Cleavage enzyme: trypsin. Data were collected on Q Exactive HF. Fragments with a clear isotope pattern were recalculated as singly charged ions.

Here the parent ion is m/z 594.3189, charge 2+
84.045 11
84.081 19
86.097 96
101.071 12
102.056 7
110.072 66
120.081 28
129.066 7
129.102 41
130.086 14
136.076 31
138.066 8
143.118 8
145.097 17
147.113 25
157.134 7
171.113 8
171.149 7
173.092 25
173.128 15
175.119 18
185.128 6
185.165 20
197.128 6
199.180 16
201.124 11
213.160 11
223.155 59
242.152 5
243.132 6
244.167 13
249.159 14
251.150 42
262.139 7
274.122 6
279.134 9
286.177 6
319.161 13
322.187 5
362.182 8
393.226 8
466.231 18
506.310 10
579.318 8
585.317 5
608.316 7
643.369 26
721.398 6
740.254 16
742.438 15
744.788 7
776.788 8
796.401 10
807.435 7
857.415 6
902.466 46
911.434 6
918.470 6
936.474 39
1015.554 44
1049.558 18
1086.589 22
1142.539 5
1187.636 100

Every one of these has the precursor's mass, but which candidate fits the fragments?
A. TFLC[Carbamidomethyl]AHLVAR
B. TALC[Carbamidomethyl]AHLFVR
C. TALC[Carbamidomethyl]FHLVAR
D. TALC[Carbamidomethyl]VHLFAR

Candidate D. Count of matched b and y ions: 2 for A, 7 for B, 7 for C and 11 for D.

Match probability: 99%
Fragment matches: 1187.636 precursor; 86.097 imm. L/I; 110.072 imm. H; 902.466 y7; 1015.554 y8; 120.081 imm. F; 643.369 y5; 173.092 b2; 1086.589 y9; 175.119 y1; 145.097 a2; 742.438 y6; 506.310 y4; 393.226 y3; 286.177 b3; 322.187 y5++; 585.317 precursor-H2O++